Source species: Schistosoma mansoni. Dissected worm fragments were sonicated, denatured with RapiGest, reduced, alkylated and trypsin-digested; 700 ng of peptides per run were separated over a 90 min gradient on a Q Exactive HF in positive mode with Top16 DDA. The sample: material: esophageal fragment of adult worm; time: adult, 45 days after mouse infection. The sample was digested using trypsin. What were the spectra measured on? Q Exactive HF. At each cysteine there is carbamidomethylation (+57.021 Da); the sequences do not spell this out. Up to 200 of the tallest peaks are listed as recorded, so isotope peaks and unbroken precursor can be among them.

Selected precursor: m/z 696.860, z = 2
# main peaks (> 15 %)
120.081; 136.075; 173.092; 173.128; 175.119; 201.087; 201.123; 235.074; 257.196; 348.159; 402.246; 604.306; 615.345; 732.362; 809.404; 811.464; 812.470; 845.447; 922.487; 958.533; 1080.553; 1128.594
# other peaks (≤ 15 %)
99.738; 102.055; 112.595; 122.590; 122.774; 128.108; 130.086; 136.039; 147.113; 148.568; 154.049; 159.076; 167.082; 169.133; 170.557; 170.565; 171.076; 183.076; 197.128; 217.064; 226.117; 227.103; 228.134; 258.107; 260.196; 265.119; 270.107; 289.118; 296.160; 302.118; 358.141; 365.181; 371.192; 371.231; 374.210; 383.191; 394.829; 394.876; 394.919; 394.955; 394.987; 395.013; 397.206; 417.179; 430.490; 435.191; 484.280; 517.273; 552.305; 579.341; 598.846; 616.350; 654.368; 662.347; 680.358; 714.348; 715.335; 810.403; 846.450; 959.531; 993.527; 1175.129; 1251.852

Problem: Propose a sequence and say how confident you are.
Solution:
* SLSM[Oxidation]LLQSDVGAR, secure, 99%

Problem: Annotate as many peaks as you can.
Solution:
a2: 173.128
y1: 175.119
b2: 201.123
int. VGA: 228.134
int. LSM[Oxidation]: 348.159
b4-CH4SO: 371.192
int. M[Oxidation]LL: 374.210
y4: 402.246
b4-H2O: 417.179
b4: 435.191
b5-CH4SO: 484.280
y5: 517.273
y6: 604.306
y7-H2O: 714.348
y7-NH3: 715.335
y7: 732.362
y8: 845.447
y8 iso1: 846.450
y9: 958.533
y9 iso1: 959.531
y11-CH4SO: 1128.594
Another precursor seems to contribute: EAISAIEQYELK, 2+, precursor 697.36. Ions: y1 147.113, b2 201.087, y2 260.196, y4 552.305, y5 680.358, y6 809.404, y7 922.487, y8 993.527, y9 1080.553